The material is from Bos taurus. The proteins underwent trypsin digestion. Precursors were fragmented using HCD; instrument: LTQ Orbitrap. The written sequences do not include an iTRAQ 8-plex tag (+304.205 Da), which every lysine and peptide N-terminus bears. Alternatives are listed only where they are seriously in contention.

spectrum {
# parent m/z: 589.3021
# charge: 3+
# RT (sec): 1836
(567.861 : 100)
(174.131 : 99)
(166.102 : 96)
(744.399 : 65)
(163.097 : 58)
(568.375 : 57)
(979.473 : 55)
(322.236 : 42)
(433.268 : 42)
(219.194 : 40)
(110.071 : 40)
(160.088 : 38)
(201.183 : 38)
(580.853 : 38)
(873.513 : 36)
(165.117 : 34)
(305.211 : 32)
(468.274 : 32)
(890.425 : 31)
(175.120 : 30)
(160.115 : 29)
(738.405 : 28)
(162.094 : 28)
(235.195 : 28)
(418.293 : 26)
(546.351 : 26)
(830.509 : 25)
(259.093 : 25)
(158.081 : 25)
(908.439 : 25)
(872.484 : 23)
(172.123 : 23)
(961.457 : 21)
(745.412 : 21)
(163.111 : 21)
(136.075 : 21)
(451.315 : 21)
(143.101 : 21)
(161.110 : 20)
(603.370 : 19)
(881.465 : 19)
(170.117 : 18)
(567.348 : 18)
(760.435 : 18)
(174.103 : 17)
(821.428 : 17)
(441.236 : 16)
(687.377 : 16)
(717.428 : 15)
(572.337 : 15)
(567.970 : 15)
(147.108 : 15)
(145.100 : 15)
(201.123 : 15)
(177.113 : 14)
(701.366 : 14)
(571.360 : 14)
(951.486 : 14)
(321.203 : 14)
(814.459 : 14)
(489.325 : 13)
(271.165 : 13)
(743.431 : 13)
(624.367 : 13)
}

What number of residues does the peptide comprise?
Its length is 13 residues.

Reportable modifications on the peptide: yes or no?
Yes, it carries oxidation on M5.

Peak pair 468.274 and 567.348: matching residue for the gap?
A residue mass of 99.068, that of valine (V), matches the observed gap of 99.074.

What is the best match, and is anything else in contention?
YVGNM[+15.9949]HGNEVLGR
Match confidence: 0.99

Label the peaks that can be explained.
110.07 = H immonium, 136.08 = Y immonium, 175.12 = y1, 305.21 = whole tag, 441.24 = y8^2, 468.27 = b1, 567.35 = b2, 567.97 = parent-CH4SO^3, 624.37 = b3, 687.38 = y6, 738.41 = b4, 744.40 = y7, 881.47 = y8

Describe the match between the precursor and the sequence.
The mass error is -2.2 ppm, as the calculated m/z is 589.3034.

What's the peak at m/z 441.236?
The ion y8^2 accounts for m/z 441.236: the last 8 residues (HGNEVLGR), charge 2+.

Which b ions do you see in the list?
b1, b2, b3 and b4.

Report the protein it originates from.
Carboxypeptidase N catalytic chain (CPN1, Q2KJ83), residues 80 to 92.